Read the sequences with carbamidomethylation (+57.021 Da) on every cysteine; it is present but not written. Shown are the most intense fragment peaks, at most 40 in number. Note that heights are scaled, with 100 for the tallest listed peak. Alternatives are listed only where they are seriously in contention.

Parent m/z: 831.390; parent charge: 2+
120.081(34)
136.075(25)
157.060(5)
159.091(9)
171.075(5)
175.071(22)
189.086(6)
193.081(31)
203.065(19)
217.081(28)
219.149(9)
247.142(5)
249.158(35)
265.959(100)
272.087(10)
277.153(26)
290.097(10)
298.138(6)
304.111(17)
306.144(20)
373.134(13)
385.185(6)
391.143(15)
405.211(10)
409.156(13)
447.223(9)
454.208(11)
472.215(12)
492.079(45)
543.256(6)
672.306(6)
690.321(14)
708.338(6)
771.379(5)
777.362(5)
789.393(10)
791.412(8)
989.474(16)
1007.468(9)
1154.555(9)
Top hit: IYTSPTWSAFVTDSS
Reliability: fairly confident
Calculated monoisotopic mass: 1660.7621 Da; Bonds covered: 5 of 14; Protein match: Galectin-3-binding protein (LGALS3BP, Q08380); Termini: one end was not made by the enzyme; Order not shown by the fragments: I1-Y2, T3-A9, T12-D13
Explained peaks: y2 at 193.081, y4 at 409.156, b2 at 277.153, b9 at 1007.468, b10 at 1154.555, y2-H2O at 175.071, y3-H2O at 290.097, y4-H2O at 391.143, b4-H2O at 447.223, b9-H2O at 989.474, a2 at 249.158, internal-TS-H2O at 171.075, internal-TS at 189.086, internal-DS at 203.065, internal-TD at 217.081, internal-FV-CO at 219.149, internal-FV at 247.142, internal-TDS at 304.111, internal-SAF at 306.144, internal-PTW at 385.185, internal-SAFV at 405.211, internal-SPTW at 472.215, internal-PTWSA at 543.256, internal-PTWSAF at 690.321, imm. F at 120.081, imm. Y at 136.075, imm. W at 159.091

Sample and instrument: Species of origin: Homo sapiens. Protease for the digest: trypsin. MS2 spectra: HCD, acquired on Q Exactive.